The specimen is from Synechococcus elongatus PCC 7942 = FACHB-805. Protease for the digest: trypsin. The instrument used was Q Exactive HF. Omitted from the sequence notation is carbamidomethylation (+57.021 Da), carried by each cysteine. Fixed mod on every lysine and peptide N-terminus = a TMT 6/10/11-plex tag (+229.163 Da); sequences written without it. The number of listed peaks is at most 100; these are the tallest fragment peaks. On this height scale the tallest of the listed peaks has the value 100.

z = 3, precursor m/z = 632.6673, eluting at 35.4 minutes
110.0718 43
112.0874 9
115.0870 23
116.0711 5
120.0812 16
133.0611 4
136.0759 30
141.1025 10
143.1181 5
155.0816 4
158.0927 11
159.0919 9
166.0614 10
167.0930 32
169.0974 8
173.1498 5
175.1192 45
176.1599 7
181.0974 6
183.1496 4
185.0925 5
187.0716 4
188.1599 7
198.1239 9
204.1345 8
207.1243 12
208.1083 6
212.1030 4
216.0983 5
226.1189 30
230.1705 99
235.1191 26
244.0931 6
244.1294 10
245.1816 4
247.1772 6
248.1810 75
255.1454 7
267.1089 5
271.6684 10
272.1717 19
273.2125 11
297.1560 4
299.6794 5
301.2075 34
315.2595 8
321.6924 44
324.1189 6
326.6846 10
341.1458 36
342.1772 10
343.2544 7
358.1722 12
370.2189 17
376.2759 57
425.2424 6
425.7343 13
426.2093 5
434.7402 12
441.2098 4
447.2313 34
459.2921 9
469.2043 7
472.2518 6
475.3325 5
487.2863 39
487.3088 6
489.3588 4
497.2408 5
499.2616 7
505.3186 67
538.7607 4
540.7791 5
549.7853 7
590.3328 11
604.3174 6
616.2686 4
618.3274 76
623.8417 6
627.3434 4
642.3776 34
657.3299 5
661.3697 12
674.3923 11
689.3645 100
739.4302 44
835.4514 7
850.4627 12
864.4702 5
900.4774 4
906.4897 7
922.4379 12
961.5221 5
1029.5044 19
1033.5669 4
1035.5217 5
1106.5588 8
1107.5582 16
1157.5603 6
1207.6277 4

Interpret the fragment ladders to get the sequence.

Neutral mass 1894.980 Da (precursor m/z 632.6673, 3+).

y ions read from the C-terminal end; the starting point is water plus a proton (19.018):
y1 376.2759: +357.2581 = K(+229.16)
y2 505.3186: +129.0427 = E
y3 642.3776: +137.0590 = H
y4 739.4302: +97.0526 = P
y ion 1207.6277: +468.1975 = unidentified residues
Taking the last y ion from MH+ leaves 688.36 = unidentified residues

Starting from a proton (1.007), the b series reads from the N-terminus:
b1 301.2075: +300.2002 = A with the terminal +229.16
b2 487.2863: +186.0788 = W
b3 618.3274: +131.0411 = M
b4 689.3645: +71.0371 = A
b ion 1029.5044: +340.1399 = unidentified residues
b ion 1157.5603: +128.0559 = Q

Sequence with mass gaps: AWMA[340.1399 Da]QPHEK.

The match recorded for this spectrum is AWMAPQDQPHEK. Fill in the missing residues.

Gap 340.1399 -> PQD (340.138)
Its calculated mass is 1894.977 Da, and the precursor gives 1894.980.

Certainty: 99%
Assigned peaks: b4 = 689.3645; tag ion = 230.1705; b3 = 618.3274; y2 = 505.3186; y1 = 376.2759; y4 = 739.4302; y3++ = 321.6924; imm H = 110.0718; b2 = 487.2863; internal PQD = 341.1458; b1 = 301.2075; y3 = 642.3776; internal PQ = 226.1189; internal PH = 235.1191; b7 = 1029.5044; y4++ = 370.2189; y5-NH3++ = 425.7343; a4 = 661.3697; y5-NH3 = 850.4627; internal PH-CO = 207.1243; a3 = 590.3328; a1 = 273.2125; internal AP-CO = 141.1025; imm W = 159.0919; a2 = 459.2921; internal PQ-CO = 198.1239; internal AP = 169.0974; internal PQDQ = 469.2043; y2-H2O = 487.3088; y8++ = 604.3174; internal QD = 244.0931; b8 = 1157.5603; y5-H2O++ = 425.2424; internal QD-CO = 216.0983; internal HE = 267.1089; y8 = 1207.6277; internal APQ = 297.1560